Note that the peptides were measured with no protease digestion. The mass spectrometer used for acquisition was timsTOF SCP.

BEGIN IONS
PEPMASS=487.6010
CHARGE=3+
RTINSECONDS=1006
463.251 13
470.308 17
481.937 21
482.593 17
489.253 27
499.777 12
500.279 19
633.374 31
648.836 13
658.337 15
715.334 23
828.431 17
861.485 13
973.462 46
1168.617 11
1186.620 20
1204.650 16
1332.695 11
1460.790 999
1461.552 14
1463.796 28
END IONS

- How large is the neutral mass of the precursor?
  By the relation M = (m/z − 1.00728) × 3, M is 1459.781 Da.

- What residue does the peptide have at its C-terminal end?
  The residue is lysine (K).

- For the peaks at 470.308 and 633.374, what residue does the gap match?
  The spacing comes out at 163.066. That corresponds to tyrosine (Y), residue mass 163.063.

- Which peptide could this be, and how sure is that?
  RVITYLDHSTQK
Certainty: 99%

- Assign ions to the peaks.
  - y4, 463.25
- b4, 470.31
- b8^2, 499.78
- b5, 633.37
- b11-H2O^2, 648.84
- y6, 715.33
- y7, 828.43
- b7, 861.49
- y8-H2O, 973.46
- b10-H2O, 1168.62
- b10, 1186.62
- precursor, 1460.79

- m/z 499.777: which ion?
  Identity of m/z 499.777: b8^2 - the first 8 residues (RVITYLDH), charge 2+.

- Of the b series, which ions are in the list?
  b4, b5, b7, b8 and b10.